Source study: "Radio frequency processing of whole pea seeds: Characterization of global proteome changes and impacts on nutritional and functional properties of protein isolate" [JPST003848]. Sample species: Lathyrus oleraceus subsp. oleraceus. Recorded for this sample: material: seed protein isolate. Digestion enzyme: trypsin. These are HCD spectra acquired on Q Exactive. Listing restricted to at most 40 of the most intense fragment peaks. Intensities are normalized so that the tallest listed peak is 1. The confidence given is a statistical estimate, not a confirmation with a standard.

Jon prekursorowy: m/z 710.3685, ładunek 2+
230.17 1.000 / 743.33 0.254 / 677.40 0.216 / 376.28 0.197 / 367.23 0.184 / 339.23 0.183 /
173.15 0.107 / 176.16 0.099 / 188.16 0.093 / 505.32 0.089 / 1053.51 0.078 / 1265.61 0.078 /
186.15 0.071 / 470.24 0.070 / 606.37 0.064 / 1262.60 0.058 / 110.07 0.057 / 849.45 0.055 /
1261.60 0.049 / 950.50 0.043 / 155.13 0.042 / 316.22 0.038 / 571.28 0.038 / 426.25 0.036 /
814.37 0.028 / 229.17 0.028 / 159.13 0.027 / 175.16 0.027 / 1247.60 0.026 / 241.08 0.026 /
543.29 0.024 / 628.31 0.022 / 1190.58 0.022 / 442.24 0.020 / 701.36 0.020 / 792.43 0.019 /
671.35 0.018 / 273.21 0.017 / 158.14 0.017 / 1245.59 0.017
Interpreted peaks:
m/z 110.07: imm H
m/z 230.17: intact tag
m/z 339.23: a1
m/z 367.23: b1
m/z 376.28: y1
m/z 442.24: a2
m/z 470.24: b2
m/z 505.32: y2
m/z 543.29: a3
m/z 571.28: b3
m/z 606.37: y3
m/z 628.31: b4
m/z 677.40: y4
m/z 701.36: precursor-H2O++
m/z 743.33: b5
m/z 792.43: y5
m/z 814.37: b6
m/z 849.45: y6
m/z 950.50: y7
m/z 1053.51: y8
Proposed sequence: (tmt)-HCTGDATEK(tmt) - 99%
Modifications: a TMT 6/10/11-plex tag on the N-terminus and a TMT 6/10/11-plex tag on K9
Formula: C53[13C]8H100N14[15N]2O20S
Calculated mass: 1418.7230 Da
Precursor error: -0.4 ppm
Bond coverage: 8 of 8
Protein: Uncharacterized protein (KIW84_040763, A0A9D5AKI1)
Protein's organism: Pisum sativum
Precursor neutral mass: 1418.722 Da
Order taken from the database: none